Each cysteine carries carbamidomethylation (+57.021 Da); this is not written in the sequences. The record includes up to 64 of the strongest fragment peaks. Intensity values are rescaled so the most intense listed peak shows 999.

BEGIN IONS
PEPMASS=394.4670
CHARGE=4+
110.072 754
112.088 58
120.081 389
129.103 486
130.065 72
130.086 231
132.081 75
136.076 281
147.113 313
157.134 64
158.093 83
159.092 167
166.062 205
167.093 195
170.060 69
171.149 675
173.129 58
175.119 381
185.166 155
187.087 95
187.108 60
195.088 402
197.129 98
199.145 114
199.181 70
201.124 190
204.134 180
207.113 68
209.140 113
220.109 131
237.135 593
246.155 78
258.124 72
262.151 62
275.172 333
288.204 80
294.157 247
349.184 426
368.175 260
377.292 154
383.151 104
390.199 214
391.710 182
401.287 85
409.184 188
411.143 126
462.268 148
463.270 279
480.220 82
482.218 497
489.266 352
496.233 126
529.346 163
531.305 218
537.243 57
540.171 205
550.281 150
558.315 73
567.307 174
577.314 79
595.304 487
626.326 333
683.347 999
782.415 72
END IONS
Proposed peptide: VHMNLVVVGHVDAGK, probability 99%
Modifications: none; Elemental formula: C69H115N21O19S; Mass error: -0.6 ppm; Explained intensity: 63%; Cleavages seen: 12 of 14; Source protein: Elongation factor 1-alpha 1 (TEF1, P86934); Residues: 6-20; Neutral mass: 1573.839 Da
Interpreted peaks:
immonium H 110.072
y1-H2O 129.103
y1-NH3 130.086
y1 147.113
internal GH-CO 167.093
internal VV-CO 171.149
y4-NH3²⁺ 187.087
y2-NH3 187.108
internal GH 195.088
internal VV 199.145
y2 204.134
a2 209.140
b2 237.135
y3 275.172
internal VGH 294.157
b3 368.175
internal HMN 383.151
y4 390.199
y8²⁺ 391.710
internal GHVD 409.184
b4 482.218
y5 489.266
internal HMNL 496.233
a5 567.307
b5 595.304
y6 626.326
y7 683.347
y8 782.415

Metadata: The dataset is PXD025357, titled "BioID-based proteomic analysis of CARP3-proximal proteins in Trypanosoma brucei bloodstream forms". The biological material was derived from Trypanosoma brucei. The sample: material: cells; time: bloodstream form. enzyme=trypsin. Instrument used: Q Exactive. Fragments with a clear isotope pattern were recalculated as singly charged ions.